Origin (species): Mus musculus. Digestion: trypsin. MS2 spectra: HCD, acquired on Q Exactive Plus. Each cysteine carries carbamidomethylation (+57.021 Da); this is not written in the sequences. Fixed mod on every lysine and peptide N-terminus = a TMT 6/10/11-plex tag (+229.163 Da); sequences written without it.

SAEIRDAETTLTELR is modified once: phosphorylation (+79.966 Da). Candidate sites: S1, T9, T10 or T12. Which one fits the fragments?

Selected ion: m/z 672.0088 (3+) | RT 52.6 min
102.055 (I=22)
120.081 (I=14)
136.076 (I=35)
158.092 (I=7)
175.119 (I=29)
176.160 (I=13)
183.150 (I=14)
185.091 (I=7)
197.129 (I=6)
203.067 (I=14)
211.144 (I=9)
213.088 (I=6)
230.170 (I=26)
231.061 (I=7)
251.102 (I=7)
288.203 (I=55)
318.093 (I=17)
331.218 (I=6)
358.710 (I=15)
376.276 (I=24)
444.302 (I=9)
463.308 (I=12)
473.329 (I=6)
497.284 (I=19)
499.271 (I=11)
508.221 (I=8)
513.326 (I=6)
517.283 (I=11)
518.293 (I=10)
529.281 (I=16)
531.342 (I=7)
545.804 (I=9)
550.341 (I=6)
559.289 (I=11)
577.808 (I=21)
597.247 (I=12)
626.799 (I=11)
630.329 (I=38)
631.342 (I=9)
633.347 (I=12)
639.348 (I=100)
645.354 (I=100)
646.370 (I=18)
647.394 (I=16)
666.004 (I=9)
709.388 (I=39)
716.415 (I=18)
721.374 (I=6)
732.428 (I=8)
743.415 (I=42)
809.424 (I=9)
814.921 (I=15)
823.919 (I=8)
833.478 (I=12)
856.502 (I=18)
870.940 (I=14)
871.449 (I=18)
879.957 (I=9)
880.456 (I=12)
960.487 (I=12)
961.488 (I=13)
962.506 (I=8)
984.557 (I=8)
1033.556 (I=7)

It sits on S1: S(+79.97)AEIRDAETTLTELR. There is a fit between b3 at 597.247, y12++ at 709.388 and y7 at 833.478 and S1, and none between b3 at 597.247, y12++ at 709.388 and y7 at 833.478 and T9. S1, not T10, is consistent with b3 at 597.247, y12++ at 709.388 and y7 at 833.478. Checked against b3 at 597.247, y12++ at 709.388 and y7 at 833.478: S1 fits, no fit for T12.

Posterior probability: 0.99
Fragment ions: 175.119 (y1); 288.203 (y2); 518.293 (y4); 732.428 (y6); 833.478 (y7); 962.506 (y8); 1033.556 (y9); 517.283 (y9++); 709.388 (y12++); 809.424 (y14++); 597.247 (b3); 158.092 (y1-NH3); 499.271 (b3-H3PO4); 814.921 (b13-H3PO4++); 871.449 (b14-H3PO4++); 639.348 (p-H3PO4+++); 666.004 (p-H2O+++); 102.055 (immonium E); 230.170 (cleaved tag)